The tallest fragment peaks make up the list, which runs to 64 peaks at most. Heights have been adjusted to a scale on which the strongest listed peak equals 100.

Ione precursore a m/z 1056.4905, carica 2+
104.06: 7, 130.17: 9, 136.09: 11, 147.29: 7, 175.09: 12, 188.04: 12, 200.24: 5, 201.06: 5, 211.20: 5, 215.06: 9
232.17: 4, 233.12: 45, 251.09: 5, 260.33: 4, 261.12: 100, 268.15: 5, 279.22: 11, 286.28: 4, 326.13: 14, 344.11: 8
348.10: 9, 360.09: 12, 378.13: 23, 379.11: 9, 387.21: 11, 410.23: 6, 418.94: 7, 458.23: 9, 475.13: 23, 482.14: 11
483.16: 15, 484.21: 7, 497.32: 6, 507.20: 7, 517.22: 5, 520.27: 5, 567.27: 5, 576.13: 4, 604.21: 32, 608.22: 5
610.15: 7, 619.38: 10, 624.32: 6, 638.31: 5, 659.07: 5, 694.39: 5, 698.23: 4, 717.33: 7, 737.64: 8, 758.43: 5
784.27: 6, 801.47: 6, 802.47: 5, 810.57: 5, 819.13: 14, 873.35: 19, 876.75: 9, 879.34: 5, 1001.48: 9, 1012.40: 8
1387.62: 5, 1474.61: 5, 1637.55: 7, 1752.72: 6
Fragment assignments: 261.12 b2; 233.12 a2; 604.21 y5; 378.13 y3; 475.13 b4; 873.35 y7; 360.09 b3; 136.09 imm. Y; 1001.48 y8; 876.75 y15^2; 507.20 y4; 610.15 a5; 717.33 y6; 1752.72 y15; 1387.62 y12; 1474.61 y13; 608.22 y10^2; 638.31 b5; 694.39 y12^2; 879.34 b8-18; 698.23 b12^2
Peptide call: MEVDYSATVDQRLPEC[Carbamidomethyl]AK
Certainty: 99%
Mass error: +0.1 ppm
Matched intensity: 52%
Backbone bonds with an ion: 12 of 17
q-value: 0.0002
Observed mass: 2110.966 Da
Order taken from the database: M1-E2, A7-T8, V9-D10, C16-K18

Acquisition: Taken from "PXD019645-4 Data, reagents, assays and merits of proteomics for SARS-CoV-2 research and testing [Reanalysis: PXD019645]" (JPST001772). Spectral libraries for DIA and PRM assays of viral proteins were also generated. Enzyme used for proteolysis: trypsin. Instrument for these spectra: Orbitrap Fusion Lumos. Fragment tolerance: 0.5 m/z.